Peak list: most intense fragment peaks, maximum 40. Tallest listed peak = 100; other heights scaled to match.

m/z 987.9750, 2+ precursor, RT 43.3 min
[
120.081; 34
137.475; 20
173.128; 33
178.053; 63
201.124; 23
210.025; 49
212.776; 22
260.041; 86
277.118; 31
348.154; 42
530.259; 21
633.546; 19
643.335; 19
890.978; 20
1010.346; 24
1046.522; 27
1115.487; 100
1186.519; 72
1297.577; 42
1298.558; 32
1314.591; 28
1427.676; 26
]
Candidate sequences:
* TVFEALQAPTC[Carbamidomethyl]HENMVK, 90%
Modifications: carbamidomethylation on C11
Calculated monoisotopic mass: 1973.9339 Da
Matched intensity: 57%
Cleavages seen: 5 of 16
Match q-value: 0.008
Order taken from the database: T1-V2, F3-A5, P9-K17
Assigned peaks: 120.081 immonium F | 173.128 a2 | 201.124 b2 | 277.118 FE internal | 348.154 FEA internal | 530.259 b5-H2O | 643.335 b6-H2O | 1115.487 y9 | 1186.519 y10 | 1297.577 y11-NH3 | 1314.591 y11 | 1427.676 y12

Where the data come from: The proteins underwent trypsin digestion. Which instrument and fragmentation? Q Exactive and HCD.